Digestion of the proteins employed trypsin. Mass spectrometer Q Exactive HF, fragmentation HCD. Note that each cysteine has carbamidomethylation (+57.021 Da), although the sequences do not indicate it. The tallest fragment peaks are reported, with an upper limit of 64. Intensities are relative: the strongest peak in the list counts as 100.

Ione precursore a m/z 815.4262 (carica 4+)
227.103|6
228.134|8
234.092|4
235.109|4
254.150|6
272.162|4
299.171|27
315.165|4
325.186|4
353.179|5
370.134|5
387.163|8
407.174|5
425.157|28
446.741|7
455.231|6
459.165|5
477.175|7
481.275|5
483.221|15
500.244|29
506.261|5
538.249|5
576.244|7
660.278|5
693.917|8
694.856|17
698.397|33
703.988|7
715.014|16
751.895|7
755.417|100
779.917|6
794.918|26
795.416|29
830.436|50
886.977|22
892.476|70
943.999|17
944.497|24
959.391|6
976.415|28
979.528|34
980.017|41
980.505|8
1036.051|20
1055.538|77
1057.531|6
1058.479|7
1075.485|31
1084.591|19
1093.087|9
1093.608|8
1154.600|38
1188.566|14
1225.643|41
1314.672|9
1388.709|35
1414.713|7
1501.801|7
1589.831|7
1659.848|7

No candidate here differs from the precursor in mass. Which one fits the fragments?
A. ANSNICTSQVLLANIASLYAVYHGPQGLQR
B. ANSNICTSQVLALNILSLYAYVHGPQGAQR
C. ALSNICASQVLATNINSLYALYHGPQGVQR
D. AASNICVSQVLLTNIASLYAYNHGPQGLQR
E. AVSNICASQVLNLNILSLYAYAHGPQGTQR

Answer: A

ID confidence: 0.99
Peaks accounted for: 228.134 is int NI | 235.109 is int YA | 254.150 is int IAS-H2O | 272.162 is int IAS | 299.171 is int LAN | 315.165 is int SNI | 370.134 is b4-NH3 | 387.163 is b4 | 446.741 is y8(2+) | 477.175 is int CTSQ | 483.221 is b5-NH3 | 500.244 is b5 | 660.278 is b6 | 694.856 is y12(2+) | 698.397 is y6 | 755.417 is y7 | 794.918 is y14(2+) | 795.416 is y14(2+) iso1 | 830.436 is y15(2+) | 886.977 is y16(2+) | 892.476 is y8 | 943.999 is y17(2+) | 944.497 is y17(2+) iso1 | 959.391 is b9-NH3 | 976.415 is b9 | 979.528 is y18(2+) | 1036.051 is y19(2+) | 1055.538 is y9 | 1075.485 is b10 | 1154.600 is y10 | 1188.566 is b11 | 1225.643 is y11 | 1388.709 is y12 | 1501.801 is y13 | 1659.848 is y15